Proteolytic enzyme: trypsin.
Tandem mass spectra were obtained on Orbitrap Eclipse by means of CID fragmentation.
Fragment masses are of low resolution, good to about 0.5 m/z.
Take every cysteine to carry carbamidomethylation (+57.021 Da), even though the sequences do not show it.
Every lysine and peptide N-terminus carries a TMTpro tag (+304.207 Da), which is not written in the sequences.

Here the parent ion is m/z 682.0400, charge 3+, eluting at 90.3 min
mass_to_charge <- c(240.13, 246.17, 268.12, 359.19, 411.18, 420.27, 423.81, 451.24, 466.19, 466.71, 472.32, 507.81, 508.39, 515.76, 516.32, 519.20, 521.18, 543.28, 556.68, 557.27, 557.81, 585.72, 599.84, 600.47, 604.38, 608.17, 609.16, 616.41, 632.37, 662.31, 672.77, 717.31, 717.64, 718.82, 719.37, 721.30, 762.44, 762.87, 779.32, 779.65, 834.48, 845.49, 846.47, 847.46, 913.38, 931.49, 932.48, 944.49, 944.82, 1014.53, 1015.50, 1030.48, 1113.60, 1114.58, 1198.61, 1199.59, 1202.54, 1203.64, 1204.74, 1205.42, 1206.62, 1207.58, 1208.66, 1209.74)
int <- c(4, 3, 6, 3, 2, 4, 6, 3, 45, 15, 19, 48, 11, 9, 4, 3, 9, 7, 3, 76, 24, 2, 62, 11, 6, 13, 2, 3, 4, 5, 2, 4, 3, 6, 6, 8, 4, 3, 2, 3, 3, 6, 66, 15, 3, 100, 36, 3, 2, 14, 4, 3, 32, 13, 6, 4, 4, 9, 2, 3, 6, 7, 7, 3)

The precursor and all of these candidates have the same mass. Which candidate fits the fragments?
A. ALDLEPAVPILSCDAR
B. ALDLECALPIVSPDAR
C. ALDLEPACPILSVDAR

ALDLEPAVPILSCDAR (A).

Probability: 0.99
Ions assigned: [(931.49, "y8"), (557.27, "b8++"), (846.47, "b5"), (599.84, "y11++"), (507.81, "b7++"), (466.19, "y8++"), (932.48, "y8 isotope"), (1113.60, "b8"), (472.32, "b6++ or b2-NH3"), (847.46, "b5 isotope"), (1014.53, "b7"), (608.17, "y5"), (1114.58, "b8 isotope"), (521.18, "y4"), (515.76, "y9++"), (721.30, "y6"), (604.38, "b3"), (1198.61, "y11"), (1015.50, "b7 isotope"), (1199.59, "y11 isotope"), (762.44, "b12++"), (913.38, "y8-H2O"), (1030.48, "y9"), (246.17, "y2"), (834.48, "y7"), (609.16, "y5 isotope")]